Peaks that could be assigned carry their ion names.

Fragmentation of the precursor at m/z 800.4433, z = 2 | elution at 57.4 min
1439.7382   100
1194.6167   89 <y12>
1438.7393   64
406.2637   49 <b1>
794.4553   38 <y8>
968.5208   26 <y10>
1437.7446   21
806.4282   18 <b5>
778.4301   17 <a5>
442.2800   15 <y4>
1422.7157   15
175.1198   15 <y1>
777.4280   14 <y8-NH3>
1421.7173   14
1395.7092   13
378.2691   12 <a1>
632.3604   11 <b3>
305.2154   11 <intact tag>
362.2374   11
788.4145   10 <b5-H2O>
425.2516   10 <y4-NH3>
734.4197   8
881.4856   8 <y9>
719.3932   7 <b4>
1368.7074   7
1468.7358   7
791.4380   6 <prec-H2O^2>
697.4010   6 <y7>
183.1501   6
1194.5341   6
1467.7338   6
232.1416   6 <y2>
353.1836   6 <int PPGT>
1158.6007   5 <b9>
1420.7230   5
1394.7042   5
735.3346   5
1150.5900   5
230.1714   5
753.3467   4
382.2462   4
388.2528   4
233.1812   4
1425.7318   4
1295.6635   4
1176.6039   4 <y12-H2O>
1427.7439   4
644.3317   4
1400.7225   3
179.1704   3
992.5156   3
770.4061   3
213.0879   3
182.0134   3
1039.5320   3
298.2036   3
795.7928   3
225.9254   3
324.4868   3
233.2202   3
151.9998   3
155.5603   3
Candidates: {"[TMTpro]-TPESSPPGTPIGR": "confident, 99%"}
Formula: C63[13C]7H115N17[15N]2O23 | Calculated mass: 1598.8589 Da | Precursor mass error: +8.2 ppm | Bonds covered: 8 of 12 | Protein: Cadherin-6 (Cdh6, P97326) | Position in protein: 277-289 | Species: Mus musculus | Order not shown by the fragments: P2-E3, P7-T9, P10-I11

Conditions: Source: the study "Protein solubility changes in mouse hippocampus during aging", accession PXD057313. The sample analysed here came from Mus musculus. The study examines how protein solubility changes in the mouse hippocampus during aging, profiling soluble and insoluble protein fractions. Samples from different ages and fractions were labelled with 18-plex TMT, pooled, and fractionated by basic pH reverse phase chromatography, so each run holds all conditions. Conditions of this sample: run type: fraction series; material: hippocampus; fraction: 27. The digest was prepared with trypsin. Precursors were fragmented using HCD; instrument: Orbitrap Exploris 480.